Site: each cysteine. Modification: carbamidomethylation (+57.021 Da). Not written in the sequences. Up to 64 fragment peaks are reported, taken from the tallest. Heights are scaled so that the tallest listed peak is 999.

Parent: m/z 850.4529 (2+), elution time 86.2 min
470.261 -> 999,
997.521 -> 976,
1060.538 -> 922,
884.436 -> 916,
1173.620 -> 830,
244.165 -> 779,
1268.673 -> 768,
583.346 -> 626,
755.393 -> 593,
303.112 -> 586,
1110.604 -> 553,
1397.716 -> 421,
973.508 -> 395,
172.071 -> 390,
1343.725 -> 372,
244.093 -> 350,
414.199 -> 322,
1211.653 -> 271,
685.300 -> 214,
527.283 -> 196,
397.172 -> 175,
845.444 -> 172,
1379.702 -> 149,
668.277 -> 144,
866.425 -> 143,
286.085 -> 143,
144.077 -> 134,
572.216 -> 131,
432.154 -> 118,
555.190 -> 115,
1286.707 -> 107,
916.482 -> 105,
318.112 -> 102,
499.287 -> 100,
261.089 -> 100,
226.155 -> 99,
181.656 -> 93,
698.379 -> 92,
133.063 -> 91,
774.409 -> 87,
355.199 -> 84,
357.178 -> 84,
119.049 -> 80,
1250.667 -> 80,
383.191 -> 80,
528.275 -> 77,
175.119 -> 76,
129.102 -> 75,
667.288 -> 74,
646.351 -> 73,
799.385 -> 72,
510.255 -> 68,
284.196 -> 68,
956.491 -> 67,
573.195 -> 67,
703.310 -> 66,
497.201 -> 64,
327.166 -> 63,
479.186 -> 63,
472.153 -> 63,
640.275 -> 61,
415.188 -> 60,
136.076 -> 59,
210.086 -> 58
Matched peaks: y1 at 175.12; b2 at 244.09; internal LGI at 284.20; b3 at 357.18; b4-NH3 at 397.17; b4 at 414.20; a5 at 499.29; b5-NH3 at 510.26; b5 at 527.28; y6 at 646.35; y7 at 774.41; y8 at 845.44; y9 at 916.48; y10 at 973.51; y11 at 1060.54; y12 at 1173.62; y13 at 1286.71; y14 at 1343.73
Peptide: DQLGIISGAAQSEALAR
Confidence in the match: firm, 99%
Mass error: +0.7 ppm
Intensity explained: 29%
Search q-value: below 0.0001
From protein: Glycerol kinase (glpK, P9WPK1)
Protein positions: 335-351
Protein's organism: Mycobacterium tuberculosis
Residues whose order the peaks leave open: D1-Q2, S12-A16
Probable co-eluting peptide: NGMEGTLIEGDLPEPK, 2+, precursor 850.41. Ions: b2 at 172.07; y2 at 244.17; b3 at 303.11; b4 at 432.15; y4 at 470.26; y5 at 583.35; b7 at 703.31; y7 at 755.39; y8 at 884.44; y9 at 997.52; y10 at 1110.60; y11 at 1211.65; y12 at 1268.67; y13 at 1397.72

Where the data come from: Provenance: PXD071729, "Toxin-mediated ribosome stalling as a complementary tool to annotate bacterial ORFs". In terms of species, the sample is from Mycobacterium tuberculosis H37Rv. Digestion enzyme: trypsin. Instrument for these spectra: Orbitrap Eclipse.